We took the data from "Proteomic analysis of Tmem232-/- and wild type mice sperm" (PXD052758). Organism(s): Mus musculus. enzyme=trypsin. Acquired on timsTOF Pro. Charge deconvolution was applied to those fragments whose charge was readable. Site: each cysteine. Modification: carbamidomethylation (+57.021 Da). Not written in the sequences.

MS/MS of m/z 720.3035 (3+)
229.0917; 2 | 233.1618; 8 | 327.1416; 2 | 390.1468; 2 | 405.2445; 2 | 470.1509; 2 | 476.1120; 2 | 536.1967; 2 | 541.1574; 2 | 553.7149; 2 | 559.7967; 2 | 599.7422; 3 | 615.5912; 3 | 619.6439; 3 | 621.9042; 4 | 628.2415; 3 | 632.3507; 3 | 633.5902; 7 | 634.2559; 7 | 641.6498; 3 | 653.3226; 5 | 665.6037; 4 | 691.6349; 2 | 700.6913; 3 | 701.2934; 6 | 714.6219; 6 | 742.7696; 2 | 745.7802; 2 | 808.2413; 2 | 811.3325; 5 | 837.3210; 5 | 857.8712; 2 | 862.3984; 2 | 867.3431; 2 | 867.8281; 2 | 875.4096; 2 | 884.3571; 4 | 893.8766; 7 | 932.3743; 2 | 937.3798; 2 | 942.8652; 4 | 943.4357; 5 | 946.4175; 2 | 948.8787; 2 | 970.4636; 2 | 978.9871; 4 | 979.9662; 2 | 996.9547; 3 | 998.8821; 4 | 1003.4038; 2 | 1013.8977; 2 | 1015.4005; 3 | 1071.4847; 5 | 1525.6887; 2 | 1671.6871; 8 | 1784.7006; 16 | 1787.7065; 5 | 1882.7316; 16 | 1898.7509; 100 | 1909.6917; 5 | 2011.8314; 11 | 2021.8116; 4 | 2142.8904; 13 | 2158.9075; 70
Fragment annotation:
mz,ion
1784.70,y14+
1898.75,y15+
633.59,y15+++
2011.83,y16+
943.44,b8+
1071.48,b9+
536.20,y8-NH3++
599.74,y9-H2O++
233.16,a2+
714.62,prec-NH3+++
2158.91,prec+
Peptide: FLNNSTEHQCMQEFMDK - 90%
Mods: only the fixed ones | Monoisotopic mass: 2157.8918 Da | Cleavages seen: 5 of 16 | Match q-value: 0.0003 | Protein match: Histamine N-methyltransferase (Hnmt, Q91VF2) | Order taken from the database: N4-H8, C10-K17